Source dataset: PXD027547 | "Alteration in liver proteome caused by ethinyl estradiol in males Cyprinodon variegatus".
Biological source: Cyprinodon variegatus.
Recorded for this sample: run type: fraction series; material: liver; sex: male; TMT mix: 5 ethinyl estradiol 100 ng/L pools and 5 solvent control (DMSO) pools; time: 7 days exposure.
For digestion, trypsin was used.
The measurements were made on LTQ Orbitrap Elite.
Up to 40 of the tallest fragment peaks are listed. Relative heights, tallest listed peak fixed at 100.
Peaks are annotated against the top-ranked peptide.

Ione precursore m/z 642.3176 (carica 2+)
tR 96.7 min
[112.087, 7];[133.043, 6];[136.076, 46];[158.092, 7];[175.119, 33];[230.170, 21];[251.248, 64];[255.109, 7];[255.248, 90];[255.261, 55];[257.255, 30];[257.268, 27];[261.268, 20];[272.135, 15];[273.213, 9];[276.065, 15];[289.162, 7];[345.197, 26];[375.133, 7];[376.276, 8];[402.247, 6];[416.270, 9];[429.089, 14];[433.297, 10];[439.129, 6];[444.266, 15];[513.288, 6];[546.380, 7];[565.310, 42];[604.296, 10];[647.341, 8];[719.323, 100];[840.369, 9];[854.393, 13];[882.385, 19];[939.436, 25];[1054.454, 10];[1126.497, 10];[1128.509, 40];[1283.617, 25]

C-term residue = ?
That is arginine (R).

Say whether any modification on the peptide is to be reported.
Yes, the peptide has a TMT 6/10/11-plex tag on the N-terminus and carbamidomethylation on C3.

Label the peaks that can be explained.
- b4+, 719.323
- immonium Y, 136.076
- y4+, 565.310
- y1+, 175.119
- b1+, 345.197
- y7+, 939.436
- prec+, 1283.617
- intact tag, 230.170
- b5+, 882.385
- C[Carbamidomethyl]D internal, 276.065
- b2+, 444.266
- y2-NH3+, 272.135
- a5+, 854.393
- b3+, 604.296
- y6+, 840.369
- a2+, 416.270
- immonium R-NH3, 112.087
- VC[Carbamidomethyl]D internal, 375.133
- y1-NH3+, 158.092
- y2+, 289.162
- C[Carbamidomethyl]DY internal, 439.129
- immonium C(cam), 133.043
- y3+, 402.247

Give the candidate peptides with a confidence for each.
[TMT6plex]-DVC[Carbamidomethyl]DYLNR (confidence 0.99)

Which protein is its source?
6-phosphofructo-2-kinase/fructose-2,6-bisphosphatase-like (A0A3Q2DUV8), residues 114 to 121 (not unique: other genes encoding it, 1).

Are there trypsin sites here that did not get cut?
Count: 0.

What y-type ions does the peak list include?
y1, y2, y3, y4, y6 and y7.